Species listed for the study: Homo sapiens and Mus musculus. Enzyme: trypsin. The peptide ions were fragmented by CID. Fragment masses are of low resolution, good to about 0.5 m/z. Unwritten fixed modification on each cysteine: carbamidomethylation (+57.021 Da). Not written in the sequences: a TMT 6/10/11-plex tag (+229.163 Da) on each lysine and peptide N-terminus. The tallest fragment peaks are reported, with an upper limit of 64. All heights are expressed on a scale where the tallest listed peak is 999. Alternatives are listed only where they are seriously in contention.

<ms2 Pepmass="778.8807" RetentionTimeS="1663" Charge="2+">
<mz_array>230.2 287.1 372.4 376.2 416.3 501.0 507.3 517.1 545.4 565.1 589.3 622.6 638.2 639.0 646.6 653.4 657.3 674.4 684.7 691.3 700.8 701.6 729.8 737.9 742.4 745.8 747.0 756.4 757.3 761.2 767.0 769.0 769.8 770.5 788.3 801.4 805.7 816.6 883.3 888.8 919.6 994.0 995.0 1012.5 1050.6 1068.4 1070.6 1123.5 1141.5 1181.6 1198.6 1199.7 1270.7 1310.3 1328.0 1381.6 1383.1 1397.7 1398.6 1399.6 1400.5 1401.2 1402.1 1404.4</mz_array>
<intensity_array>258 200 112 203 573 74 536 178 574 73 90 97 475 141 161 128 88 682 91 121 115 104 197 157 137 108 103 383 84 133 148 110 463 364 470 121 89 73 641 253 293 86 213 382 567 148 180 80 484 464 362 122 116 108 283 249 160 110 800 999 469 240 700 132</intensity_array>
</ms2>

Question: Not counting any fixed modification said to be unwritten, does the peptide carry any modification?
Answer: The answer is no.

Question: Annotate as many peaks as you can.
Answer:
  674.4 b4
  883.3 y5
  545.4 b3
  416.3 b2
  1050.6 b7
  507.3 y2
  1141.5 y7
  638.2 y3
  788.3 b5
  1181.6 b8
  769.8 prec-H2O++
  1012.5 y6
  919.6 b6
  376.2 y1
  287.1 b1
  1270.7 y8
  1123.5 y7-H2O

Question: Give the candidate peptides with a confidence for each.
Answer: GEEENMMMK (confident)

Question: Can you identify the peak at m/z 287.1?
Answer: The signal at m/z 287.1 is annotated b1: the first residue (G), charge 1+.

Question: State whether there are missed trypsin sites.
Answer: It has none.